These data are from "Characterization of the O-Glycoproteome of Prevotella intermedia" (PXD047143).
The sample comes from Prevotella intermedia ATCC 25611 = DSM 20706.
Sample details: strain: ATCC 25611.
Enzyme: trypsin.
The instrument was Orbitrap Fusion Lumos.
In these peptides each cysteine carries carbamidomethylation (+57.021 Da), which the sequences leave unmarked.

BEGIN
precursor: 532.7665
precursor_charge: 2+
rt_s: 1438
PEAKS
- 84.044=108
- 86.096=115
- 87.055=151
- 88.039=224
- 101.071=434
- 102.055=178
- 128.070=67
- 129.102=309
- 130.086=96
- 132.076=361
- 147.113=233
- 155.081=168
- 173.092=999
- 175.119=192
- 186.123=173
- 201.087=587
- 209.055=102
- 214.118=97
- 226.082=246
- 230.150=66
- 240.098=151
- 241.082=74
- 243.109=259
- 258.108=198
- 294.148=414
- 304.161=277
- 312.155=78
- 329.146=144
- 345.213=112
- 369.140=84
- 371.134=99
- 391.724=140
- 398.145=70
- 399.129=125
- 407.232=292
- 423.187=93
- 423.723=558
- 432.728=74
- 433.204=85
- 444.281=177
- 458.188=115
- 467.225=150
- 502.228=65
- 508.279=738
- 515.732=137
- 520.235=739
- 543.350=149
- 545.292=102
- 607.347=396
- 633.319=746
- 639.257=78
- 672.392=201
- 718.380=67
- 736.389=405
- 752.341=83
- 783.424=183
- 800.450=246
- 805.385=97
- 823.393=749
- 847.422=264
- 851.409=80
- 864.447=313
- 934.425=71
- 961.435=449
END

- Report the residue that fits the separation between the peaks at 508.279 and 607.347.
  It works out to 99.068, which fits valine (V) (residue mass 99.068).

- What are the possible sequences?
  AEQEVTLM[Oxidation]K
Est. probability: 99%
Also possible: nothing close

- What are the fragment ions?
  147.113 → y1 +K
294.148 → y2 +M[Oxidation]
407.232 → y3 +L
508.279 → y4 +T
607.347 → y5 +V
736.389 → y6 +E
864.447 → y7 +Q
432.728 → y7(2+)
201.087 → b2 +AE
329.146 → b3 +Q
458.188 → b4 +E
129.102 → y1-H2O
130.086 → y1-NH3
230.150 → y2-CH4SO
444.281 → y4-CH4SO
543.350 → y5-CH4SO
672.392 → y6-CH4SO
718.380 → y6-H2O
800.450 → y7-CH4SO
847.422 → y7-NH3
423.723 → y7-H2O(2+)
173.092 → a2
84.044 → immonium E-H2O
86.096 → immonium L/I
101.071 → immonium Q
102.055 → immonium E

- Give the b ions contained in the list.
  b2, b3 and b4.